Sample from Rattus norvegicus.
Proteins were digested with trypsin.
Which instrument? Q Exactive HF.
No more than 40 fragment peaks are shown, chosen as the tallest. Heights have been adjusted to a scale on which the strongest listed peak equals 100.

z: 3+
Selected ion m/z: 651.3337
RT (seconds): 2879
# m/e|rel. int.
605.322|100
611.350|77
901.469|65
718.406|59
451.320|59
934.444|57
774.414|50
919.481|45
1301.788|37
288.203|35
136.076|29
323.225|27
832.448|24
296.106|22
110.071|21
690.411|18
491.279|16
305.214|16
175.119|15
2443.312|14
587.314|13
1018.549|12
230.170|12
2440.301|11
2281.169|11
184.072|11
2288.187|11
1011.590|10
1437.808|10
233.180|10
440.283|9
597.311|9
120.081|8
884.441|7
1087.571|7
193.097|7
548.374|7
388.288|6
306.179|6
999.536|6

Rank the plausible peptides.
[TMTpro]-GENINSVC[Carbamidomethyl]YC[Carbamidomethyl]K[TMTpro] (confident)

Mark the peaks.
  136.08 Y immonium
  305.21 tag ion
  306.18 y2²⁺
  451.32 y1
  491.28 b2
  587.31 b3-H2O
  605.32 b3
  611.35 y2
  690.41 a4
  718.41 b4
  774.41 y3
  832.45 b5
  901.47 b6-H2O
  919.48 b6
  934.44 y4
  1018.55 b7